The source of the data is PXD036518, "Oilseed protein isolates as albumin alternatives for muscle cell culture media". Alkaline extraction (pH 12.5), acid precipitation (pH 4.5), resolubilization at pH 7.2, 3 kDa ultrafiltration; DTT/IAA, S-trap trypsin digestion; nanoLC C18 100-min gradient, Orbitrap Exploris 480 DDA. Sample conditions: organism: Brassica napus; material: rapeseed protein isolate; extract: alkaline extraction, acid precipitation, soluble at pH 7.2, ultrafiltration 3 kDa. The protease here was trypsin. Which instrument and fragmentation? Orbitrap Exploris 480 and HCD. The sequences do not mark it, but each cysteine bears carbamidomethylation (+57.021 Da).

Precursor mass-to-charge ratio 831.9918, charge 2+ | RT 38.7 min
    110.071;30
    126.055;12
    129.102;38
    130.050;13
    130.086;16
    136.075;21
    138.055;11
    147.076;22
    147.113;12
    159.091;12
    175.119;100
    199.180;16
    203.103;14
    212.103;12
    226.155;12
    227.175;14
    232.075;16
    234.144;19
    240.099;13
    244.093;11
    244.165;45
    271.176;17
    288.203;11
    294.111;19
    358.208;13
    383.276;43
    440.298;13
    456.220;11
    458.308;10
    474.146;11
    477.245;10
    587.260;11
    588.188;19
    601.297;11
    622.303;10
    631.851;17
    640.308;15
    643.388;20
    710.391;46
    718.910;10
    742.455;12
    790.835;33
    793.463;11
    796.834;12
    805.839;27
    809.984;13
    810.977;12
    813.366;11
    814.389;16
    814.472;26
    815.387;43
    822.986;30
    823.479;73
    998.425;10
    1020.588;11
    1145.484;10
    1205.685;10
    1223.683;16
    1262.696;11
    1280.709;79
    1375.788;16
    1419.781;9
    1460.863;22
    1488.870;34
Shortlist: {"LIRGPQQQVGQGIIR": "99%"}
Molecular formula: C72H127N25O20 | Precursor error: +0.1 ppm | Explained intensity: 49% | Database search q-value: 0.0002 | From protein: (rape) hypothetical protein (BnaA01g24560D, A0A078H9R3) | Position in protein: 220-234 | Observed mass: 1661.969 Da | Stretches of unproven order: P5-Q7, G10-Q11
Annotated peaks:
  175.12 y_1
  288.20 y_2
  458.31 y_4
  643.39 y_6
  742.46 y_7
  1223.68 y_11
  1280.71 y_12
  718.91 y_13²⁺
  227.18 b_2
  383.28 b_3
  440.30 b_4
  793.46 b_7
  1020.59 b_9
  1205.69 b_11
  1262.70 b_12
  631.85 b_12²⁺
  1375.79 b_13
  1488.87 b_14
  271.18 y_2-NH3
  1419.78 y_13-NH3
  710.39 y_13-NH3²⁺
  199.18 a_2
  1460.86 a_14
  822.99 precursor-H2O²⁺
  823.48 precursor-NH3²⁺